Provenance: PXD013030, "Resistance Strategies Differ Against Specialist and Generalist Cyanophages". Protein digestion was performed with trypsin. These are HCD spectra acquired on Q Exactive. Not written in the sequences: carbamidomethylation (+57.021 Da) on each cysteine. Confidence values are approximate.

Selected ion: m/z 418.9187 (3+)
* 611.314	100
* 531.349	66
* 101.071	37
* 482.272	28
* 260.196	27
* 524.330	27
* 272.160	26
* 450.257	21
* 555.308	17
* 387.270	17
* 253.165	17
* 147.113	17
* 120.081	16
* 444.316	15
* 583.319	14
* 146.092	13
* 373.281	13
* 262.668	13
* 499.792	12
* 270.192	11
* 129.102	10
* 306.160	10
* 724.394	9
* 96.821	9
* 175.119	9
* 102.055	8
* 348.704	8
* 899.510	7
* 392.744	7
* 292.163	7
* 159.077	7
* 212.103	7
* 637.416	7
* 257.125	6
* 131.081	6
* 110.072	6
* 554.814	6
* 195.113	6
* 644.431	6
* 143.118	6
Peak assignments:
  147.113 y1
  260.196 y2
  373.281 y3
  444.316 y4
  531.349 y5
  644.431 y6
  270.192 b2
  482.272 b4
  611.314 b5
  306.160 b5^2+
  724.394 b6
  129.102 y1-18
  253.165 b2-17
  175.119 b3-18^2+
  583.319 a5
  131.081 internal SA-28
  159.077 internal SA
  272.160 internal ISA
  102.055 imm(E)
Assignment: IRPDEISAILK
Conf.: 99%
Modifications: none
Chemical formula: C56H99N15O17
Calculated monoisotopic mass: 1253.7343 Da
Explained intensity: 61%
Bonds covered: 8 of 10
Measured neutral mass: 1253.734 Da
Cleavage: one end was not made by the enzyme
Order not fixed by the main ion series: I1-R2, P3-D4